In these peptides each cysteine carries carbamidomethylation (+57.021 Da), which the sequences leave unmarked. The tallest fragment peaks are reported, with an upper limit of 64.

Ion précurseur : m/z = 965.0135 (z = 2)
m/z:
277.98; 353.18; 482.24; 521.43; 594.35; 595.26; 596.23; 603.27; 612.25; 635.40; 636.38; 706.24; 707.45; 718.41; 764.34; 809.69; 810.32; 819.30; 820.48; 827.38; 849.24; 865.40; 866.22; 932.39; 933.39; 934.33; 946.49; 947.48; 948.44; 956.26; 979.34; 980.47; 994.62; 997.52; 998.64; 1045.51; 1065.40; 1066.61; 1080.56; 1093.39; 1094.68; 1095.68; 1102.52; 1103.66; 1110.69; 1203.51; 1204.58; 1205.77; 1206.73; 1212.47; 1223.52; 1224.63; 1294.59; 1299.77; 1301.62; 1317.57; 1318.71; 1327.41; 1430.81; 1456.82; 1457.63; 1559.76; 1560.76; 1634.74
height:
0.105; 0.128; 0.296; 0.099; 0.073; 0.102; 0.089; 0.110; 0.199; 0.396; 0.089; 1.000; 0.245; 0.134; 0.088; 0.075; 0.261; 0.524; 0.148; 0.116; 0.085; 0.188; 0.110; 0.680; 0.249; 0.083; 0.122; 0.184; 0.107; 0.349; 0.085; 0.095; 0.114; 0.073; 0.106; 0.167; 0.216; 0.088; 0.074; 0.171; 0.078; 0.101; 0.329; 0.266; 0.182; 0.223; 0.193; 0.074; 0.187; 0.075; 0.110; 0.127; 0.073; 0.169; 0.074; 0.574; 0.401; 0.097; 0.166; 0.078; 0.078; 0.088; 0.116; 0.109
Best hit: QIQEINTGILIANGADMK, very high
Elemental formula: C82H141N23O28S
Theoretical neutral mass: 1928.0037 Da
Precursor mass error: +4.5 ppm
Matched intensity: 67%
Backbone bonds with an ion: 11 of 17
Protein's organism: Escherichia coli
Precursor neutral mass: 1928.012 Da
Residues whose order the peaks leave open: Q1-Q3, N13-D16, M17-K18
Assigned peaks: 706.24 (y(7)), 932.39 (y(9)), 1317.57 (y(13)), 819.30 (y(8)), 1318.71 (y(13) M+1), 635.40 (y(6)), 956.26 (parent-18^2), 1102.52 (y(11)), 482.24 (b(4)-17), 1103.66 (y(11) M+1), 810.32 (b(7)-17), 933.39 (y(9) M+1), 1203.51 (y(12)), 612.25 (b(5)), 1204.58 (y(12) M+1), 1110.69 (b(10)), 1045.51 (y(10)), 1430.81 (y(14)), 820.48 (y(8) M+1), 353.18 (b(3)-17), 827.38 (b(7)), 1223.52 (b(11)), 1634.74 (b(16)-17), 277.98 (y(2)), 595.26 (b(5)-17), 980.47 (b(9)-17), 636.38 (y(6) M+1), 1559.76 (y(15)), 594.35 (b(5)-18), 997.52 (b(9)), 1294.59 (b(12))

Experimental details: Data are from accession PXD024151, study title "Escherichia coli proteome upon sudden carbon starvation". This sample is of Escherichia coli origin. Sample details: material: cells. For digestion, trypsin was used. For these measurements the instrument was LTQ Orbitrap Elite and fragmentation was done by CID. The fragment scans are low resolution (about ±0.5 m/z).